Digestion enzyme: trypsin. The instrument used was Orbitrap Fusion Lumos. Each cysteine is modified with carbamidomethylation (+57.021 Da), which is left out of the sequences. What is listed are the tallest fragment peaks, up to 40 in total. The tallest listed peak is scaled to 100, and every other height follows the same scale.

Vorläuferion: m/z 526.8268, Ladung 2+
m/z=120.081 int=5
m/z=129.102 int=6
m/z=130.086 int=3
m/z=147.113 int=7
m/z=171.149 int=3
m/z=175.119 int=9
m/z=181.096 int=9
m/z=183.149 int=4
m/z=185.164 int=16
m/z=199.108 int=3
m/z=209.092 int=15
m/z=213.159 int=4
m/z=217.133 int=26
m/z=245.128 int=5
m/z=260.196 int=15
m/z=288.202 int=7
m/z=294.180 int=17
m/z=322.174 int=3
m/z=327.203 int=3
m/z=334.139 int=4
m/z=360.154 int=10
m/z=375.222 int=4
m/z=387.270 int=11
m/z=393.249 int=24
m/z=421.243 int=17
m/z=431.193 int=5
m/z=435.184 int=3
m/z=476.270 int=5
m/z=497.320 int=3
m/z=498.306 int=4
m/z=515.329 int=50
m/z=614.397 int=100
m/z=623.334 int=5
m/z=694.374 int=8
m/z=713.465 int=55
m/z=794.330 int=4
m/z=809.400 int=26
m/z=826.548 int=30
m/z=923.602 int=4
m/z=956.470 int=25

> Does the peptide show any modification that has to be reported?
No, none to report.

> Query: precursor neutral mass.
Using (m/z − 1.00728) × 2, the mass is 1051.639 Da.

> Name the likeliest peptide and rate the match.
#1 EPIVVQVLR | 0.99

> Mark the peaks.
- y1, 175.12
- int IV-CO, 185.16
- a2, 199.11
- b2-H2O, 209.09
- int IV, 213.16
- y2, 288.20
- b3-H2O, 322.17
- int VVQ, 327.20
- y3, 387.27
- b4-H2O, 421.24
- y4-H2O, 497.32
- y4-NH3, 498.31
- y4, 515.33
- y5, 614.40
- y6, 713.47
- y7, 826.55
- y8, 923.60